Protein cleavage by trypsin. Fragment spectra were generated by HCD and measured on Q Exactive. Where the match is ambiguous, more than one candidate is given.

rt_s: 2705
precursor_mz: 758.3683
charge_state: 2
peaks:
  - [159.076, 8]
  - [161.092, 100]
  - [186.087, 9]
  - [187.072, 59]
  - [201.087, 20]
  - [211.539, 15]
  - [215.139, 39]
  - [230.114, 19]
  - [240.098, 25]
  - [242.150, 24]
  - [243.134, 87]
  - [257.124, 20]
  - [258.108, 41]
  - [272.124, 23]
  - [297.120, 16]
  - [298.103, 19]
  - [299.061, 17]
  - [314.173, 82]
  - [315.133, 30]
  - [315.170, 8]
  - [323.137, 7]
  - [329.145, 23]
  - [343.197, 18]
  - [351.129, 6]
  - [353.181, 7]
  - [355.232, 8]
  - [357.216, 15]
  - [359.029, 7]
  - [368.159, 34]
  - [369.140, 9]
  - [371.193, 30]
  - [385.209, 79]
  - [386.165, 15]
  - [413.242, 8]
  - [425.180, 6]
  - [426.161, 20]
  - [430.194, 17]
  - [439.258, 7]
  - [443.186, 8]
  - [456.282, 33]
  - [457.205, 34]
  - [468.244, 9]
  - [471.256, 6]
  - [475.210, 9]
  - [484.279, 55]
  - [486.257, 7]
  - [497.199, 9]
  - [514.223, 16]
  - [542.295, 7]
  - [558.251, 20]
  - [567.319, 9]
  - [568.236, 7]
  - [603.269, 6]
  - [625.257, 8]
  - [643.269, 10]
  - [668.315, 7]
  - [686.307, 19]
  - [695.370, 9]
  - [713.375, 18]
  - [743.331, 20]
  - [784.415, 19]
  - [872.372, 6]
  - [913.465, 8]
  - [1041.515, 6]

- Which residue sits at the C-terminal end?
  Alanine [A].

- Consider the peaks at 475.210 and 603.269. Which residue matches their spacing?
  Delta = 128.059; match: glutamine (Q) (residue mass 128.059).

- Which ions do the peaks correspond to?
  - 159.076: GE-CO internal
- 161.092: y2
- 186.087: QG internal
- 187.072: GE internal
- 201.087: EA internal
- 215.139: a2
- 230.114: TQ internal
- 240.098: EQ-H2O internal
- 242.150: AAV internal
- 243.134: b2
- 257.124: QQ internal
- 258.108: EQ internal
- 272.124: y3-H2O
- 297.120: QGE-H2O internal
- 314.173: b3
- 315.133: QGE internal
- 329.145: y4-H2O
- 343.197: AAVT internal
- 357.216: a4
- 368.159: EQQ-H2O internal
- 371.193: EAAV internal
- 385.209: b4
- 386.165: EQQ internal
- 430.194: TQAE internal
- 443.186: EQQG internal
- 456.282: a5
- 457.205: y5-H2O
- 475.210: y5
- 484.279: b5
- 567.319: b6-H2O
- 603.269: y6
- 695.370: b7-H2O
- 713.375: b7
- 784.415: b8
- 913.465: b9
- 1041.515: b10

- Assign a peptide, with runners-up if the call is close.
  LEAAVTQAEQQGEAA (0.99)

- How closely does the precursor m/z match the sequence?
  The calculated m/z comes out at 758.3679, for an error of +0.5 ppm.

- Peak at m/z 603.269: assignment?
  m/z 603.269, ion y6, the last 6 residues (QQGEAA), charge 1+.

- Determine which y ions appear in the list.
  y2, y5 and y6.